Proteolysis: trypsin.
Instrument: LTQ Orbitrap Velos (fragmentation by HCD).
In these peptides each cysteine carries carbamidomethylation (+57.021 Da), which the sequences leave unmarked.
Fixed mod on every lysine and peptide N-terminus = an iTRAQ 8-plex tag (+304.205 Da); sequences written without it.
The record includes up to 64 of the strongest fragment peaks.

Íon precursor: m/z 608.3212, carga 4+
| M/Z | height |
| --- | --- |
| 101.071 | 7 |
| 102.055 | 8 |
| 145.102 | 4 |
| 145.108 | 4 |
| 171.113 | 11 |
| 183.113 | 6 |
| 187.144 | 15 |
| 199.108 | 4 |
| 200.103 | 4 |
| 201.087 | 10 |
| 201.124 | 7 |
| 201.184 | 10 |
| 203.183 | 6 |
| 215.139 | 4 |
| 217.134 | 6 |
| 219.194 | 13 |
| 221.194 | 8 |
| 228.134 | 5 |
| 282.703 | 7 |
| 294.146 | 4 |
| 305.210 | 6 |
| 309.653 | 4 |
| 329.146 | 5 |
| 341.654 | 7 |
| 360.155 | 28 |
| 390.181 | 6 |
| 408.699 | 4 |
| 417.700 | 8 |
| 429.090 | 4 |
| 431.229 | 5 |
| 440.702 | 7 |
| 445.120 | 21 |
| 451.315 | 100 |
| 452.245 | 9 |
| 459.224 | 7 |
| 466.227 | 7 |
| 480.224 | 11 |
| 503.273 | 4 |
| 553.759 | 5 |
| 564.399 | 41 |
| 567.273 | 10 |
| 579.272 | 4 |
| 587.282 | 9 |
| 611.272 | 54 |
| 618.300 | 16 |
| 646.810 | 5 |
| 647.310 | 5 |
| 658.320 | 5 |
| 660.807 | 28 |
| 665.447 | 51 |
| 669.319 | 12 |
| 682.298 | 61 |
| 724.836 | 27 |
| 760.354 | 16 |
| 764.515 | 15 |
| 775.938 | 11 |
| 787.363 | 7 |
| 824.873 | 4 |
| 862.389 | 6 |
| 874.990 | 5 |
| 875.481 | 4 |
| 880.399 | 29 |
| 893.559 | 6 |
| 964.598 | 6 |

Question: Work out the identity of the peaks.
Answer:
  451.32 y1
  564.40 y2
  282.70 y2++
  665.45 y3
  764.52 y4
  893.56 y5
  964.60 y6
  775.94 y11++
  874.99 y13++
  452.25 b1
  567.27 b2
  682.30 b3
  880.40 b5
  503.27 b2-CH4SO
  618.30 b3-CH4SO
  862.39 b5-H2O
  171.11 int(PT-CO)
  183.11 int(VT-H2O)
  187.14 int(TL-CO)
  199.11 int(PT)
  200.10 int(QA)
  201.09 int(AE)
  201.12 int(VT)
  215.14 int(TL)
  228.13 int(VQ)
  329.15 int(QAE)
  360.16 int(PFD)
  459.22 int(PFDV)
  587.28 int(PFDVQ)
  658.32 int(PFDVQA)
  101.07 immonium Q
  102.06 immonium E
  305.21 intact tag
  875.48 y13++ isotope

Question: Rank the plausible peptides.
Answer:
- M[Oxidation]DDPTPFDVQAEVTLK	99%

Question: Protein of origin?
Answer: Carbonyl reductase [NADPH] 3 (Cbr3, B2GV72, Rattus norvegicus), residues 97 to 112.

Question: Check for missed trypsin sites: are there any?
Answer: Missed sites: 0.

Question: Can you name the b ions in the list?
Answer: b1, b2, b3 and b5.